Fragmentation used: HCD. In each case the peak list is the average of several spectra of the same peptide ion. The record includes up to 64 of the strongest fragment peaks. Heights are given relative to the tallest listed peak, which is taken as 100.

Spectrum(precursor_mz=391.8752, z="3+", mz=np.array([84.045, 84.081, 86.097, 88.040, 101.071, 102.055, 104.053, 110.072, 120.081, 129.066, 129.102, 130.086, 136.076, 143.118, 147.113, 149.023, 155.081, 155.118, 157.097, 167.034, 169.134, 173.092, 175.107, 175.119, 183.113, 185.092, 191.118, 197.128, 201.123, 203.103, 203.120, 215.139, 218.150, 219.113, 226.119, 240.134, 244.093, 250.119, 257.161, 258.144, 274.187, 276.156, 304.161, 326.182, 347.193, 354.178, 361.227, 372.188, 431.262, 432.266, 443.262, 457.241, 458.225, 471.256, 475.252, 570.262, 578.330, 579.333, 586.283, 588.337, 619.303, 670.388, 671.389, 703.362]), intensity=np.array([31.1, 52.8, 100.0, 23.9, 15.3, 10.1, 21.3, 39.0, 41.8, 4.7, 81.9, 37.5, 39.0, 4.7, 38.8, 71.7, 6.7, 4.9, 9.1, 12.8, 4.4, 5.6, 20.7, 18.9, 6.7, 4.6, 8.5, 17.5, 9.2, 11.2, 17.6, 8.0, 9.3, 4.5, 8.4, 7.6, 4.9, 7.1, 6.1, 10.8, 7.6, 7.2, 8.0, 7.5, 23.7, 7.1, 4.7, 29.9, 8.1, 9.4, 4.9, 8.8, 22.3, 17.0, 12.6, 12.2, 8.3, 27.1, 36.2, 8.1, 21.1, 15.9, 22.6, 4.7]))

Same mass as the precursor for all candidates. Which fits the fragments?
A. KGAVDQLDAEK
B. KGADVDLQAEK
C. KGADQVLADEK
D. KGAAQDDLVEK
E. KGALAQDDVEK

Answer: B

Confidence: 0.99
What each peak is: 84.045 (imm E-H2O) | 84.081 (imm K-NH3) | 86.097 (imm L/I) | 88.040 (imm D) | 101.071 (imm Q) | 102.055 (imm E) | 120.081 (b3-H2O++) | 129.102 (y1-H2O) | 130.086 (y1-NH3) | 147.113 (y1) | 240.134 (b3-NH3) | 244.093 (GAD internal) | 257.161 (b3) | 258.144 (y2-H2O) | 276.156 (y2) | 347.193 (y3) | 354.178 (b4-H2O) | 372.188 (b4) | 443.262 (a5) | 457.241 (y4-H2O) | 458.225 (y4-NH3) | 471.256 (b5) | 475.252 (y4) | 586.283 (b6) | 588.337 (y5) | 703.362 (y6)